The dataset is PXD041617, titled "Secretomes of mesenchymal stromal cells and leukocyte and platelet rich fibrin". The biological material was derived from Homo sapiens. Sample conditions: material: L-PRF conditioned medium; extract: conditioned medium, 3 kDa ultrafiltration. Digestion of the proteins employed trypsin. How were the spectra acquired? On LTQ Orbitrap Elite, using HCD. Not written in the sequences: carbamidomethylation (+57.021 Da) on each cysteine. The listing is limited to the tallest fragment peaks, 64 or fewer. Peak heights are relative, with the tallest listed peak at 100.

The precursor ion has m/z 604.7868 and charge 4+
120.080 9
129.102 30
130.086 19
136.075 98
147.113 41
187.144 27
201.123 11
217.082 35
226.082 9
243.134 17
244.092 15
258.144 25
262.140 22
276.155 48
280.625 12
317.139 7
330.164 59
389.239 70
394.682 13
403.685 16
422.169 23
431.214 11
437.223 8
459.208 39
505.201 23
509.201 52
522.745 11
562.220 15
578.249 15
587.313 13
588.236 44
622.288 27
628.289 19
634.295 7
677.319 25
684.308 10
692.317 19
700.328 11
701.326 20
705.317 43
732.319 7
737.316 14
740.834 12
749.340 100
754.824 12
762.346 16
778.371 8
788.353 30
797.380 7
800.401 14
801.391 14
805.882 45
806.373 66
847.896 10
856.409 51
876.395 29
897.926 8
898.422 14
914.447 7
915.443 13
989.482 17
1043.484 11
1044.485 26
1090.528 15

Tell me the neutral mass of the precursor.
In daltons, 2415.118, from (m/z − 1.00728) × 4.

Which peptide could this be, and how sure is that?
1. RCMGTVTLNQARGSFDISCDK | 0.99

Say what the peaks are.
immonium F (120.080), y1-18 (129.102), y1-17 (130.086), y1 (147.113), internal-TV (201.123), internal-GTV (258.144), y2 (262.140), b2 (317.139), b7-18^2 (394.682), b7^2 (403.685), y3 (422.169), b4 (505.201), y4 (509.201), b5-18 (588.236), y5 (622.288), y11^2 (628.289), a6 (677.319), y12^2 (692.317), b6 (705.317), y6 (737.316), y13-17^2 (740.834), y13^2 (749.340), b7-18 (788.353), y14^2 (805.882), y15-17^2 (847.896), y15^2 (856.409), b16^2 (897.926), b16^2 13C (898.422)

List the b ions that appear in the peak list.
b2, b4, b6, b7 and b16.

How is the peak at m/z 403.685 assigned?
Identity of m/z 403.685: b7^2 - the first 7 residues (RCMGTVT), charge 2+.